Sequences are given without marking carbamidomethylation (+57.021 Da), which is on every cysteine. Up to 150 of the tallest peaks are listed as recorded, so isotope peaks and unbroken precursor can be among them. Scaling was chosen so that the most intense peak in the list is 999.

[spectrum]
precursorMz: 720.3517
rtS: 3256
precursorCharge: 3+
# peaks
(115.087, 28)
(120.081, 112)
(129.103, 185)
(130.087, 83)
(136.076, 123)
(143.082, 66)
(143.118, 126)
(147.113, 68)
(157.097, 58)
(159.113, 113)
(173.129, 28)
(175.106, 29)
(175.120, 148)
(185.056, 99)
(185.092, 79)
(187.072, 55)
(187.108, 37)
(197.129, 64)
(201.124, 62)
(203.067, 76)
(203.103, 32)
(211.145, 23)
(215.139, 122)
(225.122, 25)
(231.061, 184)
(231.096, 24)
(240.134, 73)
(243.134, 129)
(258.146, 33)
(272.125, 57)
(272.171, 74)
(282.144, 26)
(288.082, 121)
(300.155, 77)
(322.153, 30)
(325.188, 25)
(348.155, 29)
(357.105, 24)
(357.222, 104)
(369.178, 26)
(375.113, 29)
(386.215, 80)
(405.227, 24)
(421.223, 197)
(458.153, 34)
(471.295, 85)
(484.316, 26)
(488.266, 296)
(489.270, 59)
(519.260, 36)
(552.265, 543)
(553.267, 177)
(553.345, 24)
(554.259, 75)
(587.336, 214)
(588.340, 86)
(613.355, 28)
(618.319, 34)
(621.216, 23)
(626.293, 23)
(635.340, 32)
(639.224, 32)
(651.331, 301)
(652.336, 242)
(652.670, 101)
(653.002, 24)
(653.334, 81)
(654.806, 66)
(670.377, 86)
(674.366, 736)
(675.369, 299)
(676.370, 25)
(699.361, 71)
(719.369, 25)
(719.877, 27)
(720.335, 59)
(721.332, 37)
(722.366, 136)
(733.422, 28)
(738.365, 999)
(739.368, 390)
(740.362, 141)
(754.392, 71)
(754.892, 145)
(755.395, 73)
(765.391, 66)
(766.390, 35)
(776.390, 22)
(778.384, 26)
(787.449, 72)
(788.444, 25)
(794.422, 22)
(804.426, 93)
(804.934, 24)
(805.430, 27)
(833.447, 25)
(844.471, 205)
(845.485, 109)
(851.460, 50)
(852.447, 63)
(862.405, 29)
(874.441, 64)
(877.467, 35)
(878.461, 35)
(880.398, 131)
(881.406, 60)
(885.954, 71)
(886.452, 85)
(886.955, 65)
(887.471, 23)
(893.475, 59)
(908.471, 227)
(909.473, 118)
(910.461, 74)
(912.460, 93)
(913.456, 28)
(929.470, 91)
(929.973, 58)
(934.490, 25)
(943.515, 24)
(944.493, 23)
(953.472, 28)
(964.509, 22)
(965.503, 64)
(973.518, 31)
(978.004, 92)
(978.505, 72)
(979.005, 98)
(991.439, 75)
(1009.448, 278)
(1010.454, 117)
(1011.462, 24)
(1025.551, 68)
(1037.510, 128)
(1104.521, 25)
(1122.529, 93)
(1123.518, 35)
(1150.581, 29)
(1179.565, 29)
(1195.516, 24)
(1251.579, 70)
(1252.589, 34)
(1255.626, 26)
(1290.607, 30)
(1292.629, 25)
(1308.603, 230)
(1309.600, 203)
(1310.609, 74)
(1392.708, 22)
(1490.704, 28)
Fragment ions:
y1+ +R	175.120
y2+ +M[Oxidation]	322.153
y3+ +V	421.223
y4+ +M	552.265
y5+ +V	651.331
y6+ +S	738.365
y7+ +I	851.460
y8+ +G	908.471
y9+ +E	1037.510
y9++	519.260
y10+ +L	1150.581
y12+ +IE	1392.708
b2+ +DD	231.061
b3+ +G	288.082
b4+ +S	375.113
b6+ +TY	639.224
b8+ +KI	880.398
b9+ +E	1009.448
b10+ +L	1122.529
b11+ +E	1251.579
b11++	626.293
b12+ +G	1308.603
b12++	654.806
y3-CH4SO+	357.222
y4-CH4SO+	488.266
y5-CH4SO+	587.336
y6-CH4SO+	674.366
y7-CH4SO+	787.449
y7-H2O+	833.447
y8-CH4SO+	844.471
y9-CH4SO+	973.518
b4-H2O+	357.105
b5-H2O+	458.153
b6-H2O+	621.216
b8-H2O+	862.405
b9-H2O+	991.439
b10-H2O+	1104.521
b14-H2O+	1490.704
a2+	203.067
internal SV-CO	159.113
internal IS-CO	173.129
internal EG	187.072
internal SV	187.108
internal IS	201.124
internal IE-CO	215.139
internal IE-H2O	225.122
internal GIS-H2O	240.134
internal IE	243.134
internal GIS	258.146
internal LEG-H2O	282.144
internal LEG	300.155
internal KIEL	484.316
imm. Y	136.076
y4-CH4SO+ isotope	489.270
y4+ isotope	553.267
y5-CH4SO+ isotope	588.340
y5+ isotope	652.336
y5+ 2nd isotope	653.334
y6-CH4SO+ isotope	675.369
y6-CH4SO+ 2nd isotope	676.370
y6+ isotope	739.368
b8+ isotope	881.406
y8+ isotope	909.473
b9+ isotope	1010.454
b9+ 2nd isotope	1011.462
b11+ isotope	1252.589
b12+ isotope	1309.600
b12+ 2nd isotope	1310.609
Candidate: DDGSTYKIELEGISVMVM[Oxidation]R
Conf.: 99%
Alternatives: n/a
Precursor mass error: +2.2 ppm
Cleavages seen: 16 of 18
Residues whose order the peaks leave open: T5-Y6

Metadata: Organism of origin: Homo sapiens. Proteolysis was carried out with trypsin. Fragment ions were generated by HCD.